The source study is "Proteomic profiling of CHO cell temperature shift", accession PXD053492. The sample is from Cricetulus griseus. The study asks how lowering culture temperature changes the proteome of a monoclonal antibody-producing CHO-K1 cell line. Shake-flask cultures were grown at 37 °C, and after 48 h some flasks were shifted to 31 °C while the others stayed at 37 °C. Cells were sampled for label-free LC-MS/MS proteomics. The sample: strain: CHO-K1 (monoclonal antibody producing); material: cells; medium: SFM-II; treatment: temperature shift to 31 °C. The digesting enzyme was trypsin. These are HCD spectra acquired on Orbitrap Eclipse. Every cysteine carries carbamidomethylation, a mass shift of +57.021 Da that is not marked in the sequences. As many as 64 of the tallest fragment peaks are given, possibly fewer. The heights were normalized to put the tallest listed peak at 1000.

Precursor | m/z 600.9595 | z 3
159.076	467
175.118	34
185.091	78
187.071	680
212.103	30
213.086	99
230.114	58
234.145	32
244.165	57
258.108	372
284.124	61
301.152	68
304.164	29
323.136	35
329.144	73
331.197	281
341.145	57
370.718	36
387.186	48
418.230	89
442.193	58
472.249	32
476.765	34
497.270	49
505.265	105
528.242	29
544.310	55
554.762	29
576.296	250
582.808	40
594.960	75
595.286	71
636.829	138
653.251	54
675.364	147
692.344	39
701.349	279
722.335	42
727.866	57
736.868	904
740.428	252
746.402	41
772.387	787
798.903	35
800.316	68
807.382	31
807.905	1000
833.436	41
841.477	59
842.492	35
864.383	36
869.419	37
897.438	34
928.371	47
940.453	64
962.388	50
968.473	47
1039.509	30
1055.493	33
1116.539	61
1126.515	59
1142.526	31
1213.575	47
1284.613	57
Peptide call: GEAAAERPGESAVASSPSK (0.99)
Mods: none
Chemical formula: C73H121N23O30
Calculated mass: 1799.8650 Da
Precursor error: -4.6 ppm
Intensity explained: 80%
Measured neutral mass: 1799.857 Da
Order taken from the database: G1-E2, P8-E10, S18-K19
Ion assignments:
159.076	467 <a2>
175.118	34 <n/a>
185.091	78 <internal SP>
187.071	680 <b2>
212.103	30 <n/a>
213.086	99 <n/a>
230.114	58 <a3>
234.145	32 <y2>
244.165	57 <n/a>
258.108	372 <b3>
284.124	61 <internal PGE>
301.152	68 <a4>
304.164	29 <n/a>
323.136	35 <n/a>
329.144	73 <b4>
331.197	281 <y3>
341.145	57 <n/a>
370.718	36 <n/a>
387.186	48 <internal ESAV>
418.230	89 <y4>
442.193	58 <internal PGESA>
472.249	32 <n/a>
476.765	34 <n/a>
497.270	49 <n/a>
505.265	105 <y5>
528.242	29 <b11(2+)>
544.310	55 <n/a>
554.762	29 <n/a>
576.296	250 <y6>
582.808	40 <n/a>
594.960	75 <precursor-H2O(3+)>
595.286	71 <precursor-NH3(3+)>
636.829	138 <y13(2+)>
653.251	54 <n/a>
675.364	147 <y7>
692.344	39 <y14-H2O(2+)>
701.349	279 <y14(2+)>
722.335	42 <n/a>
727.866	57 <y15-H2O(2+)>
736.868	904 <y15(2+)>
740.428	252 <n/a>
746.402	41 <y8>
772.387	787 <y16(2+)>
798.903	35 <y17-H2O(2+)>
800.316	68 <n/a>
807.382	31 <n/a>
807.905	1000 <y17(2+)>
833.436	41 <y9>
841.477	59 <n/a>
842.492	35 <n/a>
864.383	36 <n/a>
869.419	37 <n/a>
897.438	34 <n/a>
928.371	47 <n/a>
940.453	64 <n/a>
962.388	50 <n/a>
968.473	47 <n/a>
1039.509	30 <n/a>
1055.493	33 <n/a>
1116.539	61 <y12>
1126.515	59 <b12>
1142.526	31 <n/a>
1213.575	47 <n/a>
1284.613	57 <n/a>